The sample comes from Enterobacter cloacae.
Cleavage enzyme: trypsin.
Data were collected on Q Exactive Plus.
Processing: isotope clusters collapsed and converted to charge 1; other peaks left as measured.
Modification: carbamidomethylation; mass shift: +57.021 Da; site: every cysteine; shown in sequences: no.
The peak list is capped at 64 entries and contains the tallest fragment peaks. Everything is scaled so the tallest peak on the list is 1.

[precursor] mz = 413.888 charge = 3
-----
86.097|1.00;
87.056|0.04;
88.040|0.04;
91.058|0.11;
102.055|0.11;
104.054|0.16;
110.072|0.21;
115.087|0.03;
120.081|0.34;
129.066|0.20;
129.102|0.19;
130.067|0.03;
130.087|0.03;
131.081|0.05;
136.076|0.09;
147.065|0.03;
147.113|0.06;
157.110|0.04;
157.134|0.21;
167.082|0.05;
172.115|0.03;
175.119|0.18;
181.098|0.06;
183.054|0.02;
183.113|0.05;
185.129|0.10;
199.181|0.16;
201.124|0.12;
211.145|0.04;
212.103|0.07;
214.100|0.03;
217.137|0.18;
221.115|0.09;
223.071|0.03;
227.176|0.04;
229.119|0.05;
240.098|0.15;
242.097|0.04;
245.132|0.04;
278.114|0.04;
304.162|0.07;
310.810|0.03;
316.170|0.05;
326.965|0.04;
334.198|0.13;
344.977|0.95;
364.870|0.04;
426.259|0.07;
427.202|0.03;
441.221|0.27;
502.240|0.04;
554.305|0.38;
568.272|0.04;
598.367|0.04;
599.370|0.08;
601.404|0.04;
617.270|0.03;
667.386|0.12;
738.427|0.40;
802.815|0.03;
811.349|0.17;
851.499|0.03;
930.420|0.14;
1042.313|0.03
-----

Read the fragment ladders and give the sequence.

Charge 3+ and m/z 413.888 put the neutral mass of the precursor at 1238.642 Da.

For the y series, read from the C-terminus and start from water plus a proton (19.018):
y1 175.119: +156.101 = R
y2 304.162: +129.043 = E
y3 441.221: +137.059 = H
y4 554.305: +113.084 = L/I
y5 667.386: +113.081 = L/I
y6 738.427: +71.041 = A
From the end of the y ladder to the whole peptide (MH+): 501.22 = residues not identified by this step

From these steps alone: <501.22>ALLHER. Any L could be I.

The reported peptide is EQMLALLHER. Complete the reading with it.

501.22: EQML, 501.226 by calculation
The whole peptide comes to 1238.644 Da, against 1238.642 measured.

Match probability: 99%
Interpreted peaks: 86.10 [imm L/I] | 738.43 [y6] | 554.31 [y4] | 441.22 [y3] | 110.07 [imm H] | 157.13 [internal-LA-CO] | 175.12 [y1] | 217.14 [internal-ML-CO] | 104.05 [imm M] | 199.18 [internal-LL-CO] | 240.10 [b2-H2O] | 334.20 [y5++] | 667.39 [y5] | 102.06 [a1] | 185.13 [internal-LA] | 221.12 [y3++] | 426.26 [y7++] | 304.16 [y2] | 316.17 [internal-MLA] | 245.13 [internal-ML] | 227.18 [internal-LL] | 157.11 [y1-H2O]